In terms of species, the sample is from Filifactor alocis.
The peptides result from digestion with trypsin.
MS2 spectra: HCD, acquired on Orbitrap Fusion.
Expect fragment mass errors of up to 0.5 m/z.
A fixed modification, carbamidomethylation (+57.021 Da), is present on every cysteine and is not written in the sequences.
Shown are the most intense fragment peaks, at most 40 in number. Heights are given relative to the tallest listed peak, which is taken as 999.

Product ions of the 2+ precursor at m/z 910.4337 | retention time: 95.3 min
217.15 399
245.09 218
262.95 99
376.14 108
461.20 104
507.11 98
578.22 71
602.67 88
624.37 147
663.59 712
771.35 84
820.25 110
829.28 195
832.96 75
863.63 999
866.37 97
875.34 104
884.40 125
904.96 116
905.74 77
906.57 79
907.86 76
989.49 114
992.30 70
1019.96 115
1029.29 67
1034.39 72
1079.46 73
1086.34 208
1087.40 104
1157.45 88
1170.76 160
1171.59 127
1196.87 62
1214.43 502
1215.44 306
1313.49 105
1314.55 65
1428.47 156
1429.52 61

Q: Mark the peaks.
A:
461.20 y4
624.37 y5 +Y
771.35 y6 +F
884.40 y7 +L
1086.34 y9 +SD
1157.45 y10 +A
1214.43 y11 +G
1313.49 y12 +V
1428.47 y13 +D
245.09 b2 +ML
507.11 b4 +FD
663.59 b6 +VG
866.37 y7-18
217.15 a2
578.22 a5
1087.40 y9 M+1
1215.44 y11 M+1
1314.55 y12 M+1
1429.52 y13 M+1

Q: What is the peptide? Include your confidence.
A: MLFDVGASDLFYENAK
Conf.: 0.99

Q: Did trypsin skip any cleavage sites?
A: No missed cleavages.

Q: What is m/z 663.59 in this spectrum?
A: The ion at m/z 663.59 is b6, corresponding to the first 6 residues (MLFDVG), charge 1+.